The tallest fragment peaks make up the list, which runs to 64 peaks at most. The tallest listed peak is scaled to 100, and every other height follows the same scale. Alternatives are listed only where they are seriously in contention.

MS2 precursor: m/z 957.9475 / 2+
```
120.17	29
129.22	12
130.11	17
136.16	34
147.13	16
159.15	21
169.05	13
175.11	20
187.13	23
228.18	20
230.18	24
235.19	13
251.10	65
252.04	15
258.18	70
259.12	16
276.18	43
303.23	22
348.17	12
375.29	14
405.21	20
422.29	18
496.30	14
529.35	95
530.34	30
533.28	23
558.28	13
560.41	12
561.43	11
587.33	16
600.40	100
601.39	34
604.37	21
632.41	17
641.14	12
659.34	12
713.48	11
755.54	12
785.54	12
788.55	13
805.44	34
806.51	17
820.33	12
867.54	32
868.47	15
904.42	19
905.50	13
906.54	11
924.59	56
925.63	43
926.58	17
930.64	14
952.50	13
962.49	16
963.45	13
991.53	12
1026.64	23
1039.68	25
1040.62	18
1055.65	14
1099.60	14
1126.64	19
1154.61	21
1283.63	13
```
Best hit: AWFQVEDDGPGIAPEQR
Probability correct: 0.99
Lower-ranked matches: none in contention
Modified residues: none
Molecular formula: C85H123N23O28
Theoretical neutral mass: 1913.8908 Da
Mass error: -5.4 ppm
Share of listed intensity explained: 49%
Bonds covered: 13 of 16
Observed mass: 1913.880 Da
Order taken from the database: A1-W2, P10-G11, P14-E15
Annotation:
120.17,imm F
159.15,imm W
175.11,y1
230.18,a2
258.18,b2
303.23,y2
405.21,b3
529.35,y4
530.34,y4 iso1
533.28,b4
600.40,y5
601.39,y5 iso1
604.37,a5
632.41,b5
713.48,y6
867.54,y8
868.47,y8 iso1
924.59,y9
991.53,b8
1039.68,y10
1040.62,y10 iso1
1154.61,y11
1283.63,y12

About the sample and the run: Protease used: trypsin. Fragmentation was carried out by HCD, with Orbitrap Fusion as the instrument. The fragment scans are low resolution (about ±0.5 m/z).